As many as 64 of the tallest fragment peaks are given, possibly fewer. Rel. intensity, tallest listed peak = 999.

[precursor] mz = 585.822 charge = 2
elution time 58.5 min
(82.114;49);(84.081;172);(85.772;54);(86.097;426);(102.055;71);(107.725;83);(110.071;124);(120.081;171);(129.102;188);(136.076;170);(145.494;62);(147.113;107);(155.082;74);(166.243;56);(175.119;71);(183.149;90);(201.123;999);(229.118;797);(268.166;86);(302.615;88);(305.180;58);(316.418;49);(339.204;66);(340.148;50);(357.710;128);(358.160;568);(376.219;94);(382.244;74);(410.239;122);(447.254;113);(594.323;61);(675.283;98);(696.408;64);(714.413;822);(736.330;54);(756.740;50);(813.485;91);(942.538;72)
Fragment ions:
y1 +K: 147.11
y3 +TG: 305.18
y4 +A: 376.22
y5 +A: 447.25
y8 +PGL: 714.41
y8 2+: 357.71
y9 +V: 813.49
b2 +DL: 229.12
b3 +E: 358.16
y1-H2O: 129.10
y8-H2O: 696.41
b3-H2O: 340.15
a2: 201.12
PG internal: 155.08
PGL internal: 268.17
PGLA internal: 339.20
PGLAA internal: 410.24
Imm-K-NH3: 84.08
Imm-L/I: 86.10
Imm-E: 102.06
Leading candidate: DLEVPGLAATGK, secure, 99%
Modified residues: none
Calculated monoisotopic mass: 1169.6292 Da
Cleavages seen: 7 of 11
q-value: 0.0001
Source protein: Uncharacterized protein (ASPBRDRAFT_121367, A0A1L9UNT1)
Position in protein: 272-283

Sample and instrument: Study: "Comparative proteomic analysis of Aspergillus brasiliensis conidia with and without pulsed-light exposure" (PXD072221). Sample organism: Aspergillus brasiliensis CBS 101740. The sample: strain: CBS 101740; material: conidia; treatment: pulsed light; dose: 1.24 J/cm2. Digestion: trypsin. For these measurements the instrument was Q Exactive HF.